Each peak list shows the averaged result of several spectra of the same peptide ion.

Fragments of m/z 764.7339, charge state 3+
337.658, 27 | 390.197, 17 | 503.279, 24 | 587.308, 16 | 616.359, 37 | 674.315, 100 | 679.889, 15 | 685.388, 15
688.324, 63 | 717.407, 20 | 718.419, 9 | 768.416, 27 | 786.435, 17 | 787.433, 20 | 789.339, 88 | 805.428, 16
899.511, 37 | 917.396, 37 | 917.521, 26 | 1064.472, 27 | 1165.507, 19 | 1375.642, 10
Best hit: LFELLTSLPITFQDPSNNSR
Chance of being right: 99%
Intensity explained: 82% | Order not shown by the fragments: L1-E3, S7-L8, P9-I10, T11-F12, P15-R20
Peaks accounted for:
337.658, 27 <y6 2+> | 390.197, 17 <b3> | 503.279, 24 <b4> | 587.308, 16 <int. PITFQ> | 616.359, 37 <b5> | 674.315, 100 <y6> | 679.889, 15 <none> | 685.388, 15 <none>
688.324, 63 <y12 2+> | 717.407, 20 <b6> | 718.419, 9 <b6 isotope> | 768.416, 27 <none> | 786.435, 17 <b7-H2O> | 787.433, 20 <none> | 789.339, 88 <y7> | 805.428, 16 <none>
899.511, 37 <b8-H2O> | 917.396, 37 <y8> | 917.521, 26 <b8> | 1064.472, 27 <none> | 1165.507, 19 <y10> | 1375.642, 10 <y12>

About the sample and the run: Species sampled: Zea mays. Fragment ions were generated by CID.